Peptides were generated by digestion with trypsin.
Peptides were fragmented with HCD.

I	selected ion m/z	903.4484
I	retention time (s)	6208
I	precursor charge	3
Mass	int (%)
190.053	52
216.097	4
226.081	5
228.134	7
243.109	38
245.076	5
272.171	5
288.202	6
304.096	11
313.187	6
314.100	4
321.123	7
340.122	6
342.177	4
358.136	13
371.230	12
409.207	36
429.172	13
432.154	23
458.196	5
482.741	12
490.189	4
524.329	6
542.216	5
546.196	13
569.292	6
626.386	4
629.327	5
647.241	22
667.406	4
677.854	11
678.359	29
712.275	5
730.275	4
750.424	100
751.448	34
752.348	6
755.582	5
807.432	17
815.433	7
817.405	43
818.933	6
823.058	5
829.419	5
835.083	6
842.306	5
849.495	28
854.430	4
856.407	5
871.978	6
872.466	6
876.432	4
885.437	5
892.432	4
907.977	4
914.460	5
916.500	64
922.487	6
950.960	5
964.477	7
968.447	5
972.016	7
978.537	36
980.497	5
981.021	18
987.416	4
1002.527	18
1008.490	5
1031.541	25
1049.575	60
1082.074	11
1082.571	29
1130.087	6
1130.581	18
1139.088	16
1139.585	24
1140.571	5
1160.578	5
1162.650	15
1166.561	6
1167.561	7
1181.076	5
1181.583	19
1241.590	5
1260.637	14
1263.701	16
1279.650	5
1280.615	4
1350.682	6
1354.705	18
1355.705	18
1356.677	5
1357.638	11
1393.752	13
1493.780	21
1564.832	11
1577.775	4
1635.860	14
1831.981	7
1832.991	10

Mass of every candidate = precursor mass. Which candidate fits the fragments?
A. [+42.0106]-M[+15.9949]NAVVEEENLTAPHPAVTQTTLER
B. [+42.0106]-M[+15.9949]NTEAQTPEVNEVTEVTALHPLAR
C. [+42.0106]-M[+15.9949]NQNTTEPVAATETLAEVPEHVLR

C.

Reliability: 0.99
Ions assigned: b1 (190.053), int NT (216.097), int NQ (243.109), y2 (288.202), b2 (304.096), b3 (432.154), int NQNT (458.196), y4 (524.329), b4 (546.196), int PVAATE (569.292), b5 (647.241), b6-18 (730.275), y6 (750.424), y7 (849.495), y17-17^2 (907.977), y17^2 (916.500), y18-18^2 (972.016), y8 (978.537), y18^2 (981.021), y19^2 (1031.541), y9 (1049.575), y20^2 (1082.074), y21-18^2 (1130.087), y21-17^2 (1130.581), y21^2 (1139.088), y21^2+i (1139.585), y10 (1162.650), y11 (1263.701), y13 (1493.780), y14 (1564.832), y15 (1635.860), y17 (1831.981), y17+i (1832.991)